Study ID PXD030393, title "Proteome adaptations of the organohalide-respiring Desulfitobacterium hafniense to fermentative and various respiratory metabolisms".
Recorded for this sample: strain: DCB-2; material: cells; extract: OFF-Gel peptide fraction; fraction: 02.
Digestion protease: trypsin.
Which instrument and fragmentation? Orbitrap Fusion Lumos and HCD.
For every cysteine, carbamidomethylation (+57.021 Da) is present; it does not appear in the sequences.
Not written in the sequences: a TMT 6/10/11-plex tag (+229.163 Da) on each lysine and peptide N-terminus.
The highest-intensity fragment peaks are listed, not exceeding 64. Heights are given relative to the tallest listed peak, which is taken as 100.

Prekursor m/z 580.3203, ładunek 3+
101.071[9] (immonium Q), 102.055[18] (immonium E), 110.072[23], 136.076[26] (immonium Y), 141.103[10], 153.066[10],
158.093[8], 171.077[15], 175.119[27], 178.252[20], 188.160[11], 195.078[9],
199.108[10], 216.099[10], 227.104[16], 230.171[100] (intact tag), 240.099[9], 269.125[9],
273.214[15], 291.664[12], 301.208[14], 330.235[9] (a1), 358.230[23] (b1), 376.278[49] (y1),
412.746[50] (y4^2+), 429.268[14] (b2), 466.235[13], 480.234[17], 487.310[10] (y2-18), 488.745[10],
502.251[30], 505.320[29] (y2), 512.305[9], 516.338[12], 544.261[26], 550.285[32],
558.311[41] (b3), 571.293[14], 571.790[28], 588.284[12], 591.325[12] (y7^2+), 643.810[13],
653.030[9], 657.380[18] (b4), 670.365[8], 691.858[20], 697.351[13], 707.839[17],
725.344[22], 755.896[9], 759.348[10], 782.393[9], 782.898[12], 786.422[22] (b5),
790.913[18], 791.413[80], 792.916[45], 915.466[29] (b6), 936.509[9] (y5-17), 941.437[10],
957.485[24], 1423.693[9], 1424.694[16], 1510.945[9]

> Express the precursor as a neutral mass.
Neutral mass: 1737.939 Da; formula: (m/z − 1.00728) × 3.

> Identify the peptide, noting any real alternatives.
QAEVEEYREK
Confidence in the match: 99%

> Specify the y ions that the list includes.
y1, y2, y4 and y7.